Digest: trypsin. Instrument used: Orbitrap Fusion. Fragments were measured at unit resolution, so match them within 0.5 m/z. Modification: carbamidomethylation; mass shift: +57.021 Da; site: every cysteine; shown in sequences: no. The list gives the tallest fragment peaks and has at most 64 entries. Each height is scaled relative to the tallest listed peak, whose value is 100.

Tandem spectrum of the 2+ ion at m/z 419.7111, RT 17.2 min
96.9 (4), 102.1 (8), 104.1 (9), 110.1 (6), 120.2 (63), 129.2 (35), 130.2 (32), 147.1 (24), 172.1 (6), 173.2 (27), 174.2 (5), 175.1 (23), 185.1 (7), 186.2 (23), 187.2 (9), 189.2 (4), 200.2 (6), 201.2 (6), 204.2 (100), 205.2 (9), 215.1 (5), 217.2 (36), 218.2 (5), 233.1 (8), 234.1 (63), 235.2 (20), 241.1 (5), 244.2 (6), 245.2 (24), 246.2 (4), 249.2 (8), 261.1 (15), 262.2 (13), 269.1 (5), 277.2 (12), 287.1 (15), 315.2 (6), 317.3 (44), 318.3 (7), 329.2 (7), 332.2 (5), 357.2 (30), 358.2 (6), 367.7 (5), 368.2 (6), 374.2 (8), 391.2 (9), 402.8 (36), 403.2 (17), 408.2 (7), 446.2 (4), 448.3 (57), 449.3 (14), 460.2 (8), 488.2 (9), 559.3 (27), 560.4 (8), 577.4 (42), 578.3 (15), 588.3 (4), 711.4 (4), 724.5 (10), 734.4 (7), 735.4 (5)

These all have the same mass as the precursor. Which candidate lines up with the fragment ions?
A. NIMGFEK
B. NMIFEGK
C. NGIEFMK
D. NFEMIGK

Option D, NFEMIGK. b and y ions matched to peaks: 3 for A, 5 for B, 4 for C and 8 for D.

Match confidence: firm
Explained peaks:
m/z 104.1: imm(M)
m/z 120.2: imm(F)
m/z 129.2: y1-H2O
m/z 147.1: y1
m/z 186.2: y2-H2O
m/z 204.2: y2
m/z 234.1: a2
m/z 244.2: b2-H2O
m/z 245.2: b2-NH3
m/z 262.2: b2
m/z 317.3: y3
m/z 374.2: b3-NH3
m/z 391.2: b3
m/z 448.3: y4
m/z 449.3: y4 iso1
m/z 559.3: y5-H2O
m/z 577.4: y5
m/z 578.3: y5 iso1
m/z 724.5: y6